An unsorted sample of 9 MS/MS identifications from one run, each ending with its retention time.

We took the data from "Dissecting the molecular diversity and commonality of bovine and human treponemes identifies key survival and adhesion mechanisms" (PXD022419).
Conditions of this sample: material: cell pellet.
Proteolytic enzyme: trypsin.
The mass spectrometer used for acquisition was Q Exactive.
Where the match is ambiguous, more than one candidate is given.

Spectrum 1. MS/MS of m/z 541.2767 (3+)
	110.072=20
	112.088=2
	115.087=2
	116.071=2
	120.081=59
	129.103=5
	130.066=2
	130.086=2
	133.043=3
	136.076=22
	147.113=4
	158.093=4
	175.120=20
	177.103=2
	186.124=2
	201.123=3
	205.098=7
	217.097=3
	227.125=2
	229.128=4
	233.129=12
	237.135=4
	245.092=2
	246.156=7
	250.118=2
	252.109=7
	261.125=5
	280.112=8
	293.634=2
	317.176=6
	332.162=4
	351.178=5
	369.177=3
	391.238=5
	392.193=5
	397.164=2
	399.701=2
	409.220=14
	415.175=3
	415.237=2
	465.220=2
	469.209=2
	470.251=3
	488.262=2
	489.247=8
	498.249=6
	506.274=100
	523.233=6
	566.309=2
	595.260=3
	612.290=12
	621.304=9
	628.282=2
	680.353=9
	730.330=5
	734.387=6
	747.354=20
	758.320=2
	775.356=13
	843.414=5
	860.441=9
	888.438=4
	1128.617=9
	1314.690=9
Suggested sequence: FNVHNYLLDPYAR
Chance of being right: 99%
Annotation:
mz,ion
110.07,immonium H
112.09,immonium R-NH3
120.08,immonium F
136.08,immonium Y
158.09,y_1-NH3
175.12,y_1
229.13,y_2-NH3
233.13,int. PY-CO
237.14,int. VH
245.09,b_2-NH3
246.16,y_2
252.11,int. HN
261.13,int. PY
332.16,int. PYA
351.18,int. NVH
392.19,y_3-NH3
409.22,y_3
415.18,int. HNY
415.24,y_7-H2O^2+
465.22,int. NVHN
470.25,a_4
488.26,y_4-H2O
489.25,y_4-NH3
498.25,b_4
506.27,y_4
595.26,b_5-NH3
612.29,b_5
621.30,y_5
734.39,y_6
775.36,b_6
860.44,a_7
888.44,b_7
Eluted at 55.2 min

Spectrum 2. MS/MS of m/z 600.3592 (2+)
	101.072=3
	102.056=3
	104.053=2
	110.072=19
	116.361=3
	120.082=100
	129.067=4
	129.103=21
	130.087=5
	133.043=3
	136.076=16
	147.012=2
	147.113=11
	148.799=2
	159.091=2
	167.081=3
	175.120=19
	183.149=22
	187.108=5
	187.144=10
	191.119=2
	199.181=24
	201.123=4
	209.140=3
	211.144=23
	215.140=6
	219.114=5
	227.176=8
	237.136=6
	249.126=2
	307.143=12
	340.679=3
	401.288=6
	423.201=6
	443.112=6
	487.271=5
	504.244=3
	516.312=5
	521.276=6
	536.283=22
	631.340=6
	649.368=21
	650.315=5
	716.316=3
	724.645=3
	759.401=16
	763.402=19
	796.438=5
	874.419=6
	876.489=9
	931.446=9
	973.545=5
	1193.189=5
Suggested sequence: ILPLIETLC[Carbamidomethyl]K
Chance of being right: 99%
Annotation:
mz,ion
102.06,immonium E
129.10,y_1-H2O
130.09,y_1-NH3
133.04,immonium C(cam)
147.11,y_1
199.18,a_2
227.18,b_2
307.14,y_2
487.27,y_8^2+
504.24,y_4-NH3
521.28,y_4
650.32,y_5
763.40,y_6
876.49,y_7
973.55,y_8
Probable co-eluting peptide: HVDALLFAGDGADDILR (3+, m/z 599.98): y_1 175.12, b_2 237.14, y_3 401.29, b_4 423.20, y_4 516.31, b_5 536.28, y_5 631.34, b_6 649.37, y_7 759.40, b_7 796.44, y_9 931.45
Eluted at 62.6 min

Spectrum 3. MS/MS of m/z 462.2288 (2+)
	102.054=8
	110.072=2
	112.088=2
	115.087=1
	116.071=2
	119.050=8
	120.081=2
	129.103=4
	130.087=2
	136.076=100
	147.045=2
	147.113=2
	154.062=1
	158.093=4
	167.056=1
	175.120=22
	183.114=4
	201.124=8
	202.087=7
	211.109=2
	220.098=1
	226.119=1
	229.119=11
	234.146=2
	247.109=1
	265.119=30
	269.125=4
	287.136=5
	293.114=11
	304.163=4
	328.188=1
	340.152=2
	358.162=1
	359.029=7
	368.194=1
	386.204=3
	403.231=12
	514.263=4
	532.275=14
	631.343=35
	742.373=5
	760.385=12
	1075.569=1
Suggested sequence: YEVEVER
Chance of being right: 99%
Annotation:
mz,ion
102.05,immonium E
112.09,immonium R-NH3
136.08,immonium Y
158.09,y_1-NH3
175.12,y_1
201.12,int. EV-CO
211.11,int. EV-H2O
229.12,int. EV
265.12,a_2
287.14,y_2-NH3
293.11,b_2
304.16,y_2
328.19,int. VEV
340.15,int. EVE-H2O
358.16,int. EVE
386.20,y_3-NH3
403.23,y_3
514.26,y_4-H2O
532.28,y_4
631.34,y_5
742.37,y_6-H2O
760.39,y_6
Eluted at 29.4 min

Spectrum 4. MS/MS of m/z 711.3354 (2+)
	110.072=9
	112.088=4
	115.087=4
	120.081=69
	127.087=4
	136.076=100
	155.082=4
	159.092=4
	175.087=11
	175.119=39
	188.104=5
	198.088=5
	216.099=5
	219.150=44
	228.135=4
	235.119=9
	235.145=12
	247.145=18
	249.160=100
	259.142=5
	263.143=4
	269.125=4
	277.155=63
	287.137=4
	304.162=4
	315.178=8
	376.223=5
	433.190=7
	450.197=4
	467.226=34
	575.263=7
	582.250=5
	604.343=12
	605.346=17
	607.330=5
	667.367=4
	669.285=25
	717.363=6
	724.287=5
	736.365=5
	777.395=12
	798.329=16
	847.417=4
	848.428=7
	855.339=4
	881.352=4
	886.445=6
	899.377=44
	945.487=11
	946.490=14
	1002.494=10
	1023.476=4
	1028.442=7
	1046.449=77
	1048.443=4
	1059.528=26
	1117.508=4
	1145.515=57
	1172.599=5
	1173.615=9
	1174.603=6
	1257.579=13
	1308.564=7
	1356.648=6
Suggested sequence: IYVFTESDYER
Chance of being right: 99%
Annotation:
mz,ion
112.09,immonium R-NH3
120.08,immonium F
136.08,immonium Y
175.12,y_1
219.15,int. VF-CO
247.15,int. VF
249.16,a_2
259.14,b_2-H2O
277.16,b_2
287.14,y_2-NH3
304.16,y_2
376.22,b_3
467.23,y_3
582.25,y_4
669.29,y_5
798.33,y_6
899.38,y_7
1028.44,y_8-H2O
1046.45,y_8
1145.52,y_9
Probable co-eluting peptide: NTILTPHVAYATDESMITR (3+, m/z 711.70): b_2 216.10, y_6 736.37, y_9 1023.48, y_11 1257.58, y_12 1356.65
Eluted at 49.9 min

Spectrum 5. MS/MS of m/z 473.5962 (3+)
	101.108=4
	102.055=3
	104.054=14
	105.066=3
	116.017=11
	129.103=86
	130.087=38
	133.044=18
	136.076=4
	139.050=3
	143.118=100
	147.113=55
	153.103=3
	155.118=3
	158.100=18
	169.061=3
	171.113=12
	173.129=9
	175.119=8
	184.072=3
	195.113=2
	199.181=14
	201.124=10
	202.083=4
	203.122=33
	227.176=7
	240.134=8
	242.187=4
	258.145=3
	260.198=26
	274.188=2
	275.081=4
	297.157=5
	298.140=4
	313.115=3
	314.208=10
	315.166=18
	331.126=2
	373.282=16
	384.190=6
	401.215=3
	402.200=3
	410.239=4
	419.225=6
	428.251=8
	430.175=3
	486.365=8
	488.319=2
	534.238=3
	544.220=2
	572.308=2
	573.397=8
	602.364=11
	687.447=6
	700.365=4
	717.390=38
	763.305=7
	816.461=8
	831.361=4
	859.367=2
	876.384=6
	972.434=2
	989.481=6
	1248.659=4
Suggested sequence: GIKEGSC[Carbamidomethyl]NSILIK
Chance of being right: 99%
Annotation:
mz,ion
101.11,immonium K
102.06,immonium E
129.10,y_1-H2O
130.09,y_1-NH3
133.04,immonium C(cam)
143.12,a_2
147.11,y_1
153.10,b_2-H2O
171.11,b_2
173.13,int. SI-CO
184.07,int. NS-H2O
199.18,int. IL-CO
201.12,int. SI
202.08,int. NS
227.18,int. IL
240.13,int. KE-H2O
242.19,y_2-H2O
258.15,int. KE
260.20,y_2
275.08,int. C[Carbamidomethyl]N
297.16,int. KEG-H2O
314.21,int. SIL
315.17,int. KEG
373.28,y_3
402.20,int. KEGS
410.24,b_4-H2O
428.25,b_4
486.37,y_4
572.31,b_6
573.40,y_5
687.45,y_6
1248.66,y_11
Eluted at 32.2 min

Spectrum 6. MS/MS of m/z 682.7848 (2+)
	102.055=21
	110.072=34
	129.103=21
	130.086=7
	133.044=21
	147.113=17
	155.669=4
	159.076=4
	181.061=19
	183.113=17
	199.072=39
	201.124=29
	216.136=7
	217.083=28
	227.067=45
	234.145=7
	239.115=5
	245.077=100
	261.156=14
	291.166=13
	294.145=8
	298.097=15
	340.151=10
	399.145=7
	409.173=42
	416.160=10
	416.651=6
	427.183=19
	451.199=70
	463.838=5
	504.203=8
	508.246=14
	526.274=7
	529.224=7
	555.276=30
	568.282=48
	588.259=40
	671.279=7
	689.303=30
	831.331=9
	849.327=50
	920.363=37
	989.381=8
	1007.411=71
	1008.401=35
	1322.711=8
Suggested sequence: EDLSAC[Carbamidomethyl]THC[Carbamidomethyl]GSK
Chance of being right: 99%
Annotation:
mz,ion
102.06,a_1
110.07,immonium H
129.10,y_1-H2O
130.09,y_1-NH3
133.04,immonium C(cam)
147.11,y_1
159.08,int. SA
183.11,int. LS-H2O
201.12,int. LS
216.14,y_2-H2O
217.08,a_2
227.07,b_2-H2O
234.15,y_2
239.12,int. TH
245.08,b_2
291.17,y_3
298.10,int. HC[Carbamidomethyl]
340.15,b_3-H2O
399.15,int. C[Carbamidomethyl]TH
416.16,y_7-H2O^2+
416.65,y_7-NH3^2+
427.18,b_4-H2O
451.20,y_4
504.20,y_9^2+
588.26,y_5
689.30,y_6
831.33,y_7-H2O
849.33,y_7
920.36,y_8
989.38,y_9-H2O
1007.41,y_9
Eluted at 18.5 min

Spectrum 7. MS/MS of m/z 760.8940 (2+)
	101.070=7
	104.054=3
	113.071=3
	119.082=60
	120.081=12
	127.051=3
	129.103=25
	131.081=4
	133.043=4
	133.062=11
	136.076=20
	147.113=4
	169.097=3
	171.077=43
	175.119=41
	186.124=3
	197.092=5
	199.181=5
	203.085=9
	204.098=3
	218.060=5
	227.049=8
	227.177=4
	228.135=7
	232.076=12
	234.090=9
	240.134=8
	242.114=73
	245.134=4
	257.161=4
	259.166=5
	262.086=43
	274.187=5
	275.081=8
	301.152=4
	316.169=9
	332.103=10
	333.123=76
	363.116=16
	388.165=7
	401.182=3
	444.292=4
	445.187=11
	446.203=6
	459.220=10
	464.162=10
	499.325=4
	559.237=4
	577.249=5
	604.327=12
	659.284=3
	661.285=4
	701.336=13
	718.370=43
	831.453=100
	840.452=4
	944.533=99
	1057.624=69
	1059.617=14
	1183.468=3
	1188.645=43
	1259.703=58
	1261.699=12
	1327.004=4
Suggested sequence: TC[Carbamidomethyl]AMLIINC[Carbamidomethyl]GIVR
Chance of being right: 99%
Annotation:
mz,ion
104.05,immonium M
133.04,immonium C(cam)
175.12,y_1
199.18,int. LI-CO
203.09,int. AM
218.06,int. C[Carbamidomethyl]G
227.18,int. LI
228.14,int. IN
232.08,int. C[Carbamidomethyl]A
234.09,a_2
245.13,int. ML
257.16,y_2-NH3
262.09,b_2
274.19,y_2
275.08,int. NC[Carbamidomethyl]
316.17,int. AML
332.10,int. NC[Carbamidomethyl]G
333.12,b_3
363.12,int. C[Carbamidomethyl]AM
388.17,int. INC[Carbamidomethyl]
444.29,y_4
445.19,int. INC[Carbamidomethyl]G
464.16,b_4
559.24,b_5-H2O
577.25,b_5
604.33,y_5
701.34,y_6-NH3
718.37,y_6
831.45,y_7
944.53,y_8
1057.62,y_9
1188.65,y_10
1259.70,y_11
Eluted at 57.8 min

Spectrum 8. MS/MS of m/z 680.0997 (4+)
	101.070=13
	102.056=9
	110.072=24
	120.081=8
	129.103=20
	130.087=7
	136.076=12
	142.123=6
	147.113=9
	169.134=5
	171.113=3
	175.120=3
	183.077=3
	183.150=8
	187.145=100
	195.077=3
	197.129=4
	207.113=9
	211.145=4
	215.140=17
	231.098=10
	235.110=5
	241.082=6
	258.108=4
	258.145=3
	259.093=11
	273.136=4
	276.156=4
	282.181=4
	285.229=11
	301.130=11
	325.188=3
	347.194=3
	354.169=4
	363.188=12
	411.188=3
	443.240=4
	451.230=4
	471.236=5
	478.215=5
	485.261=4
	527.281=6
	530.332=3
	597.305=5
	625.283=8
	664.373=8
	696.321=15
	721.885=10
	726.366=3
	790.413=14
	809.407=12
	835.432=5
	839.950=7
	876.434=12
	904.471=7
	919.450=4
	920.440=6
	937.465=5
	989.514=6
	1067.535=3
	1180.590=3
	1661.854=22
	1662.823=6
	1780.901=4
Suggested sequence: TIEELGIYHPIAAEDKQIAFDSEK
Chance of being right: 99%
Annotation:
mz,ion
101.07,immonium Q
102.06,immonium E
110.07,immonium H
120.08,immonium F
129.10,y_1-H2O
130.09,y_1-NH3
136.08,immonium Y
147.11,y_1
171.11,int. LG
183.15,int. PI-CO
187.15,a_2
197.13,b_2-H2O
211.15,int. PI
215.14,b_2
231.10,y_4-NH3^2+
241.08,int. EE-H2O
258.15,y_2-H2O
259.09,int. EE
273.14,int. YH-CO
276.16,y_2
282.18,int. PIA
301.13,int. YH
363.19,y_3
471.24,int. GIYH
478.22,y_4
485.26,int. IEEL
625.28,y_5
696.32,y_6
809.41,y_7
919.45,y_8-H2O
920.44,y_8-NH3
937.47,y_8
1180.59,y_10
1661.85,y_15
1780.90,b_16
Eluted at 53.7 min

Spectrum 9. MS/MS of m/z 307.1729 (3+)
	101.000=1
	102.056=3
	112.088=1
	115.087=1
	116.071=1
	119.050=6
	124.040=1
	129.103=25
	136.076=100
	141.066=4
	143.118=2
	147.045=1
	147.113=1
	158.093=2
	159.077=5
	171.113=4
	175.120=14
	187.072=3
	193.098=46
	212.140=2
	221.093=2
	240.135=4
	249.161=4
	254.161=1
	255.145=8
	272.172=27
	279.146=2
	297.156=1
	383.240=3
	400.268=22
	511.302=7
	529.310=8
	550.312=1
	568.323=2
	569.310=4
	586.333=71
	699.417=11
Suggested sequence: GYLGEKPR
Chance of being right: 99%
Annotation:
mz,ion
102.06,immonium E
112.09,immonium R-NH3
136.08,immonium Y
143.12,int. LG-CO
158.09,y_1-NH3
159.08,int. GE-CO
171.11,int. LG
175.12,y_1
187.07,int. GE
193.10,a_2
221.09,b_2
254.16,y_2-H2O
255.15,y_2-NH3
272.17,y_2
383.24,y_3-NH3
400.27,y_3
511.30,y_4-H2O
529.31,y_4
568.32,y_5-H2O
569.31,y_5-NH3
586.33,y_5
699.42,y_6
Eluted at 19.8 min